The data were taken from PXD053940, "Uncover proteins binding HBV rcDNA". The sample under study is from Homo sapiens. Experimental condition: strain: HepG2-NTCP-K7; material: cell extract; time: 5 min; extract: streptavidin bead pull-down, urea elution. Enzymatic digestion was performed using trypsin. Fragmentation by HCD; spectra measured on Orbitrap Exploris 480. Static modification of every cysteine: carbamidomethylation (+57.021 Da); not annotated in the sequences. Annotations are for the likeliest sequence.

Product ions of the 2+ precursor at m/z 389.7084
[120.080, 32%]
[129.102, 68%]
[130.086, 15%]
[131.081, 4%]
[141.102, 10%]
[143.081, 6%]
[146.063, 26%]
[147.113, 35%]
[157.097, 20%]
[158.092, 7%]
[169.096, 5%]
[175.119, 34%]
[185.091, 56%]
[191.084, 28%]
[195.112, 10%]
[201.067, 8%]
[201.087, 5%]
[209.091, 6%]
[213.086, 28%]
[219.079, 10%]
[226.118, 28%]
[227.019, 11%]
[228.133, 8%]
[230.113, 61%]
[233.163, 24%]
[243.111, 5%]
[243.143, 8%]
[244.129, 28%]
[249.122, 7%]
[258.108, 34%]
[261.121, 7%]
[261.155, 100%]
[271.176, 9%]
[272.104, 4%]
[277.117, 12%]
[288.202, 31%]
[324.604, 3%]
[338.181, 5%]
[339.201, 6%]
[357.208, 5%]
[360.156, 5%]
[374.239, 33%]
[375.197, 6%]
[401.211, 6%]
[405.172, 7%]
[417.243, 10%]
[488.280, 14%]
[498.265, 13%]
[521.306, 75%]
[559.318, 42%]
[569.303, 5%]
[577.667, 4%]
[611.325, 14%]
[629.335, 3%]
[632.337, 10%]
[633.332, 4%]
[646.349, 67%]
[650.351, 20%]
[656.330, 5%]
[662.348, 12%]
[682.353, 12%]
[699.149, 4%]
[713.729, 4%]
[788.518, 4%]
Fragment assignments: 147.113 [y1 +K] | 374.239 [y3 +QV] | 521.306 [y4 +F] | 261.155 [y4^2] | 201.087 [b2 +EA] | 258.108 [b3 +G] | 405.172 [b4 +F] | 129.102 [y1-H2O] | 130.086 [y1-NH3] | 357.208 [y3-NH3] | 632.337 [y6-NH3] | 230.113 [a3] | 120.080 [immonium F]
Call: EAGFQVK (45%); something else (55%)
Neutral mass: 777.402 Da